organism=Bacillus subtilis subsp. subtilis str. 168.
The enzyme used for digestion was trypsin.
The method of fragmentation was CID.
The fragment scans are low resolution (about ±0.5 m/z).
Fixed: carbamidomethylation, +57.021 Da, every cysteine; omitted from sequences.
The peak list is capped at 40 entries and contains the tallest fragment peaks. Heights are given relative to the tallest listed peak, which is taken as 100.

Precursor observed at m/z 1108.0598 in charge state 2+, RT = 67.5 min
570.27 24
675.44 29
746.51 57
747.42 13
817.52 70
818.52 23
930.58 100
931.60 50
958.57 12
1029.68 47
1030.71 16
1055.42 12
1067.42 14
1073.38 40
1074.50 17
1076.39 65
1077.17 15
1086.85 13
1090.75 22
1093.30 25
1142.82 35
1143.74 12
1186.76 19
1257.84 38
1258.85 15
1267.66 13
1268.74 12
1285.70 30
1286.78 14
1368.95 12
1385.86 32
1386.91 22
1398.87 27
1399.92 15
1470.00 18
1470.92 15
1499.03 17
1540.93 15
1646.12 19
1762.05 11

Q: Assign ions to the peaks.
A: y6 (675.44), y7 (746.51), y8 (817.52), y9 (930.58), y10 (1029.68), y11 (1142.82), y12 (1257.84), y13 (1385.86), y14 (1499.03), y15 (1646.12), b5 (570.27), b8 (958.57), b9 (1073.38), b10 (1186.76), b11 (1285.70), b12 (1398.87), b14 (1540.93), b9-H2O (1055.42), b11-H2O (1267.66), y7 13C (747.42), y8 13C (818.52), y9 13C (931.60), y10 13C (1030.71), b9 13C (1074.50), y11 13C (1143.74), y12 13C (1258.85), b11-H2O 13C (1268.74), b11 13C (1286.78), y13 13C (1386.91), b12 13C (1399.92)

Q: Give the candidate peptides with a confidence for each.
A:
1. PEDIDM[Oxidation]LQDLVLAATNEALK - confident

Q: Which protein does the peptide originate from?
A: Nucleoid-associated protein YaaK (yaaK, P24281), residues 65 to 84.

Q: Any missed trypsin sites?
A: None.

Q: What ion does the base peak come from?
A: m/z 930.58, ion y9, the last 9 residues (LAATNEALK), charge 1+.

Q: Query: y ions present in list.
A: y6, y7, y8, y9, y10, y11, y12, y13, y14 and y15.